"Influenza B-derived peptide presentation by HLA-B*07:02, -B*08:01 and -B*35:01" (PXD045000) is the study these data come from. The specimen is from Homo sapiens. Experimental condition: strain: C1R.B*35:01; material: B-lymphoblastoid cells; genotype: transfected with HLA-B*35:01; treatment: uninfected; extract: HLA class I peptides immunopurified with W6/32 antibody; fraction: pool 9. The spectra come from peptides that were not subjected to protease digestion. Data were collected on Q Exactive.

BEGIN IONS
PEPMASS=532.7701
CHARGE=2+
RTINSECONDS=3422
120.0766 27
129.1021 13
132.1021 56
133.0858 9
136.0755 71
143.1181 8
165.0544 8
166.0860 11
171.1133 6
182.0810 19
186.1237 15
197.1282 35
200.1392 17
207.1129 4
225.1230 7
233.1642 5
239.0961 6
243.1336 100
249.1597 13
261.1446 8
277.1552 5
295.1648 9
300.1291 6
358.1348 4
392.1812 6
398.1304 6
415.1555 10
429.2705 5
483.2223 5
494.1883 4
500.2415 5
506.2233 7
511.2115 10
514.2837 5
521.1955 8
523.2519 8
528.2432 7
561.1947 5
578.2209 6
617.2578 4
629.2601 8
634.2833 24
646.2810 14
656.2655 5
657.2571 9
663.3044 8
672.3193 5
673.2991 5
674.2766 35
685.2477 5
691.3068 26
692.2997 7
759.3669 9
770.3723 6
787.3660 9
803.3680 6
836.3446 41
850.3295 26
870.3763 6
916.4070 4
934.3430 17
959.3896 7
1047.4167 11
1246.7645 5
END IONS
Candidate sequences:
1. IYDNQGIEL: firm
Modifications: none | Formula: C47H73N11O17 | Mass error: +6.6 ppm | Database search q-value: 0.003 | Source protein: WD repeat-containing protein 46 (WDR46, O15213) | Species: Homo sapiens | Precursor neutral mass: 1063.526 Da
Interpreted peaks: y1 = 132.1021; imm(Y) = 136.0755; internal GI-CO = 143.1181; internal GI = 171.1133; y2-H2O = 243.1336; a2 = 249.1597; y2 = 261.1446; b2 = 277.1552; internal NQG = 300.1291; internal DNQ = 358.1348; b3 = 392.1812; internal DNQG = 415.1555; b4 = 506.2233; internal YDNQ = 521.1955; b5-NH3 = 617.2578; b5 = 634.2833; b6-H2O = 673.2991; b6-NH3 = 674.2766; b6 = 691.3068; y7-H2O = 770.3723; b7-NH3 = 787.3660; b8-NH3 = 916.4070